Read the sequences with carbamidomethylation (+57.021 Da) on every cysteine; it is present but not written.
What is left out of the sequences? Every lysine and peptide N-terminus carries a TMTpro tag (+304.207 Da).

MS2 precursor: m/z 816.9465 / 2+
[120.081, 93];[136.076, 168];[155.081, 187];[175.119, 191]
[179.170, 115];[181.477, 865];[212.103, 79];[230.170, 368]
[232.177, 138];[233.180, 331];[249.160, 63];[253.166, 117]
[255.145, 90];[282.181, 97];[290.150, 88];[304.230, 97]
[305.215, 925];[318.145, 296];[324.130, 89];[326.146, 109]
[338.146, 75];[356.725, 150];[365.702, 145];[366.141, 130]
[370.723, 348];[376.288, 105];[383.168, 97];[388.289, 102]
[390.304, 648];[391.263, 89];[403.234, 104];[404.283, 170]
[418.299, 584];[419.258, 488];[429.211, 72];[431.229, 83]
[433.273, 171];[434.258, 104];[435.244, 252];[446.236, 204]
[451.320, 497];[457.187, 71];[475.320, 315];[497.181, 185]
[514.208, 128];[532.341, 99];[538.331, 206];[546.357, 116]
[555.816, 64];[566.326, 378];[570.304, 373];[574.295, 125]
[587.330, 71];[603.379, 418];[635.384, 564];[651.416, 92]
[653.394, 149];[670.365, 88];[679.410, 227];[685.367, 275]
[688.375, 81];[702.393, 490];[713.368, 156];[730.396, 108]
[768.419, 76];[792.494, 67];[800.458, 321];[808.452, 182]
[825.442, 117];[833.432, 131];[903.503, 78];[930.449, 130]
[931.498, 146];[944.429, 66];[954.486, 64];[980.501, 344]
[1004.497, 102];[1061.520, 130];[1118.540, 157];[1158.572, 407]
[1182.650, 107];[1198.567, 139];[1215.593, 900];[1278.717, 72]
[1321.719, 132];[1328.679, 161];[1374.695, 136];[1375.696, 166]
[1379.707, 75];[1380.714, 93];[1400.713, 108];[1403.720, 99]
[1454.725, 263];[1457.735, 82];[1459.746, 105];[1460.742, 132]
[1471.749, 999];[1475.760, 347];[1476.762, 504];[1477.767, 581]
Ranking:
1. NFLEGDW(ox)K	tentative
Observed mass: 1631.878 Da
Matched peaks: [(451.32, "y1"), (653.39, "y2"), (768.42, "y3"), (825.44, "y4"), (954.49, "y5"), (419.26, "b1"), (566.33, "b2"), (679.41, "b3"), (808.45, "b4"), (980.50, "b6"), (635.38, "y2-H2O"), (391.26, "a1"), (538.33, "a2"), (651.42, "a3"), (120.08, "imm F"), (305.22, "cleaved tag")]

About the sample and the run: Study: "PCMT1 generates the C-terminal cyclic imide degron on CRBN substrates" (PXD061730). The study covers Homo sapiens and Mus musculus. Conditions of this sample: run type: fraction series; material: hippocampus; tmt channels: wild type and Crbn knockout mice (4 each); fraction: 14. Digestion enzyme: trypsin. Fragmentation was carried out by HCD, with Orbitrap Eclipse as the instrument.